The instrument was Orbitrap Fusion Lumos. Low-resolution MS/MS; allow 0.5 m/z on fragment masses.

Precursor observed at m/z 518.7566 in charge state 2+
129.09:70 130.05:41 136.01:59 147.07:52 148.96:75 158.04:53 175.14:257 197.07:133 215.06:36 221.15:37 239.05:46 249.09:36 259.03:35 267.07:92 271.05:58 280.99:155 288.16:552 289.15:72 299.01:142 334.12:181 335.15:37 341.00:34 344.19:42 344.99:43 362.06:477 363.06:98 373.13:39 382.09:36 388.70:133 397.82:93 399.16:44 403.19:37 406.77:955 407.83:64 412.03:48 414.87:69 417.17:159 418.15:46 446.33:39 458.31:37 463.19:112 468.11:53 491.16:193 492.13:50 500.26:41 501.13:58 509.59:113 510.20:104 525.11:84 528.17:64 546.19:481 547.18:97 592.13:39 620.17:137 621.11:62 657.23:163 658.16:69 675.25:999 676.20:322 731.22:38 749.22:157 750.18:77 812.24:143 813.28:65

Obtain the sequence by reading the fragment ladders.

A precursor at m/z 518.7566 with charge 2+ means a neutral mass of 1035.499 Da.

y series | from C-terminus | start H2O + H+ (19.018):
y1 175.14: +156.12 = R
y2 288.16: +113.02 = L/I
y3 417.17: +129.01 = E
y4 546.19: +129.02 = E
y5 675.25: +129.06 = E
y6 812.24: +136.99 = H
End of the y ladder to MH+: 224.27 = a gap that fits H + S (order open)

b ladder from the N-terminus, baseline proton = 1.007:
b ion 362.06: +361.05 = an unassigned stretch
b ion 491.16: +129.10 = E
b ion 620.17: +129.01 = E
b ion 749.22: +129.05 = E
From the final b ion to the whole peptide (MH+ minus water): 269.28 = a gap that fits L/I + R (order open)

That gives (224.27 Da)HEEELR; these steps do not settle the rest. L is written for L/I.

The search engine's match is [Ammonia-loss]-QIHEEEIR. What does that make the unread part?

224.27 = [Ammonia-loss]-QI (calculated 224.116)
Whole peptide: calculated 1035.499 Da, measured 1035.499.

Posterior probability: 0.99
Annotation:
158.04 → y1-NH3
175.14 → y1
197.07 → a2
288.16 → y2
334.12 → a3
344.19 → b3-H2O
344.99 → b3-NH3
362.06 → b3
363.06 → b3 13C
397.82 → y6-H2O++
399.16 → y3-H2O
406.77 → y6++
417.17 → y3
418.15 → y3 13C
463.19 → y7++ or a4
491.16 → b4
492.13 → b4 13C
509.59 → precursor-H2O++
528.17 → y4-H2O
546.19 → y4
547.18 → y4 13C
620.17 → b5
621.11 → b5 13C
657.23 → y5-H2O
675.25 → y5
676.20 → y5 13C
731.22 → b6-H2O
749.22 → b6
750.18 → b6 13C
812.24 → y6
813.28 → y6 13C